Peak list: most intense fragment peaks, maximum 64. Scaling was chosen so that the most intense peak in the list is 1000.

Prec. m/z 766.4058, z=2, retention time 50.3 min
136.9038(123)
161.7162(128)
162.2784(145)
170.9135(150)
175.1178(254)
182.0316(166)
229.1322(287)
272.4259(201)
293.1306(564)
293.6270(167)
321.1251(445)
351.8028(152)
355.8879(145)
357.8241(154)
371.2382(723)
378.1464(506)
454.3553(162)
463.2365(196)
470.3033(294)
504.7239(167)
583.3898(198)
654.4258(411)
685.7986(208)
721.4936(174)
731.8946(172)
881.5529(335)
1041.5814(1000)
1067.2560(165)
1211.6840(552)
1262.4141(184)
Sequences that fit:
1) (ac)-MFGIC(cam)NLAIVPVR (99%)
Elemental formula: C69H114N18O17S2
Calculated monoisotopic mass: 1530.8051 Da
Precursor error: -5.2 ppm
Share of listed intensity explained: 62%
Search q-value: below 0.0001
Protein match: NLP/P60 protein dipeptidyl peptidase VI (Fjoh_4613, A5FB09)
Residues: 1-13
Taxon: Flavobacterium johnsoniae
Observed mass: 1530.797 Da
Order not shown by the fragments: M1-F2, N6-L7, P11-V12
Peak assignments:
y1 175.1178
a2 293.1306
b2 321.1251
y3 371.2382
b3 378.1464
y4 470.3033
y5 583.3898
y6 654.4258
y8 881.5529
y9 1041.5814
y11 1211.6840

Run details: Sample source (organism): Flavobacterium johnsoniae UW101. Conditions of this sample: strain: UW101; material: soluble fraction; extract: SDS-PAGE gel bands, trypsin digest. Digestion protease: trypsin. The experiment used Orbitrap Fusion Lumos as its mass spectrometer.